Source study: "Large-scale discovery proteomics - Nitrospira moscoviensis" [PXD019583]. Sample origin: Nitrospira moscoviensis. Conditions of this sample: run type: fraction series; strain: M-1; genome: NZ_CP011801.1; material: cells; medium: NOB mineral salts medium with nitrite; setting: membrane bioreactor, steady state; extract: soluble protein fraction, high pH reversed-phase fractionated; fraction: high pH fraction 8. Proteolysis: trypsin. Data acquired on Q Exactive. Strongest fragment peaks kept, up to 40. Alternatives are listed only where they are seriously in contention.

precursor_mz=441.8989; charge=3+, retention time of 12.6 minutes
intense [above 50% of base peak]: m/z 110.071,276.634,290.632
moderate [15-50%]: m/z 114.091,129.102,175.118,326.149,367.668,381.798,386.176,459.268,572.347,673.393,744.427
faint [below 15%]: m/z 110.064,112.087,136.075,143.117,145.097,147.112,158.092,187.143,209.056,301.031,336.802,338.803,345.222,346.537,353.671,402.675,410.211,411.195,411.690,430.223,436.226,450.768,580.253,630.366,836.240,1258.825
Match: RNDGHATINGLR
Match confidence: 0.99
PTMs: none
Formula: C53H90N22O18
Calculated monoisotopic mass: 1322.6803 Da
Error: -4.1 ppm
Bonds covered: 7 of 11
From protein: Outer membrane protein beta-barrel domain-containing protein (NITMOv2_0306, A0A0K2G798)
Protein's organism: Nitrospira moscoviensis
Measured neutral mass: 1322.675 Da
Interpreted peaks: 110.071 = immonium H; 112.087 = immonium R-NH3; 158.092 = y1-NH3; 175.118 = y1; 290.632 = b5++; 326.149 = b6++; 345.222 = y3; 367.668 = b7-H2O++; 386.176 = b3; 436.226 = precursor-NH3+++; 459.268 = y4; 572.347 = y5; 580.253 = b5; 673.393 = y6; 744.427 = y7